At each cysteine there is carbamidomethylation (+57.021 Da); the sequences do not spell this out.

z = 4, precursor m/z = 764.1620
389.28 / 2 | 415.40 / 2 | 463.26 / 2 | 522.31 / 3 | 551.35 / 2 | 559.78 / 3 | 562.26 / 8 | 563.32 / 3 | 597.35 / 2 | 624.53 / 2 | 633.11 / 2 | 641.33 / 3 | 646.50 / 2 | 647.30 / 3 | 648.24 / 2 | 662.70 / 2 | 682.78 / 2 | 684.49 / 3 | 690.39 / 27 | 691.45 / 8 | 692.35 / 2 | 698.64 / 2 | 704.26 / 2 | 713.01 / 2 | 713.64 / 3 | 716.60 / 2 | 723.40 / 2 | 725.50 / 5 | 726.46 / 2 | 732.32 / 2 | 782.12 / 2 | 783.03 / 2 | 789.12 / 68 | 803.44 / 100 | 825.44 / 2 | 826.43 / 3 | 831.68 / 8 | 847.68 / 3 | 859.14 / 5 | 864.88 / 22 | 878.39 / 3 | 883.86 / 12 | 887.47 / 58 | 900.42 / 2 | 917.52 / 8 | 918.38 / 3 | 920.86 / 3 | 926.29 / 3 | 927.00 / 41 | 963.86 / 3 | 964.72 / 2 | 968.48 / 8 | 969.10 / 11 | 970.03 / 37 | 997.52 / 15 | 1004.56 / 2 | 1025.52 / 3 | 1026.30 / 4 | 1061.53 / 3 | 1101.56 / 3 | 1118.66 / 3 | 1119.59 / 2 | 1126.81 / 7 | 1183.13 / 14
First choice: GKLAQPSVAVGDRVLLPAYGGSNIKVGEEE
Estimated confidence: firm
Close rivals: none found
Modifications: none
Elemental formula: C134H221N37O44
Calculated mass: 3052.6193 Da
Bond coverage: 12 of 29
Taxon: Schizosaccharomyces pombe
Residues whose order the peaks leave open: G1-L15, L16-A18
Marked peaks: 463.26 y4, 562.26 y5, 563.32 y5 iso1, 690.39 y6, 691.45 y6 iso1, 782.12 y15 2+, 789.12 b24 3+, 803.44 y7, 831.68 b25 3+, 864.88 b26 3+, 883.86 b27 3+, 887.47 b18 2+, 917.52 y8, 918.38 y8 iso1, 927.00 b28 3+, 968.48 b19 2+, 997.52 b20 2+, 1004.56 y9, 1061.53 y10, 1118.66 y11, 1119.59 y11 iso1, 1183.13 b24 2+

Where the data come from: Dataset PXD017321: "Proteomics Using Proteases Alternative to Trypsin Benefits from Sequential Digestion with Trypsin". Source organism: Schizosaccharomyces pombe OY26. Cells lysed in RIPA with protease inhibitors, short in-gel run on 4-12% Bis-Tris gel, reduction/alkylation, in-gel digestion (AspN or GluC, 16 h), C18 StageTip desalting; nanoLC C18 110 min gradient, Orbitrap Elite, top-20 CID in ion trap. Experimental condition: strain: oy26; material: whole cell lysate; extract: in-gel digest with GluC. The peptides result from digestion with Glu-C. These are CID spectra acquired on LTQ Orbitrap Elite. Fragment m/z values are accurate only to about 0.5.